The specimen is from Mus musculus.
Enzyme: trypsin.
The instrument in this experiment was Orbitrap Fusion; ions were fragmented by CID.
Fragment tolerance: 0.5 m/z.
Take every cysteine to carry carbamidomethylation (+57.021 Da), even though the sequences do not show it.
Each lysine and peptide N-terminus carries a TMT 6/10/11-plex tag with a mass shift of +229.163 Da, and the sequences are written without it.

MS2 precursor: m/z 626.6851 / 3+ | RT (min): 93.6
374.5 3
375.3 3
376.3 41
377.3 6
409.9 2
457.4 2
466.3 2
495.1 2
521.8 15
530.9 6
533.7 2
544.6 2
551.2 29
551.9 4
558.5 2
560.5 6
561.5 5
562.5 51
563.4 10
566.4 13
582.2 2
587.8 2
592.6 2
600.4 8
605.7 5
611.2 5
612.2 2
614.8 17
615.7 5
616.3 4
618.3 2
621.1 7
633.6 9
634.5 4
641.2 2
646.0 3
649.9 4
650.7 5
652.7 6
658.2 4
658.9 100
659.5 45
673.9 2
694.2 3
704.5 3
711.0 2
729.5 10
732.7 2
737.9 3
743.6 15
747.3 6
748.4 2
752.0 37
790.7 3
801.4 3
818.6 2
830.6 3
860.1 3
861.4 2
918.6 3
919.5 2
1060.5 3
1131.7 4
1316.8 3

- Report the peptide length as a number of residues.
  13 residues long.

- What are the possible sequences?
  M[Oxidation]EQLLSPSNVSAK (almost certain)

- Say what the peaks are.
  376.3 y1; 466.3 y7++; 566.4 y9++ or b8++; 633.6 y4; 729.5 y5-H2O or b4-H2O

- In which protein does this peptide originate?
  Interferon induced protein with tetratricpeptide repeats 1B like 1 (Ifit1bl1, E9PXF7), residues 1 to 13.

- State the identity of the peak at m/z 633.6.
  m/z 633.6: y4, the last 4 residues (VSAK), charge 1+.

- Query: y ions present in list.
  y1, y4 and y7.

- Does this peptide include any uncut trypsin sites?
  No missed sites.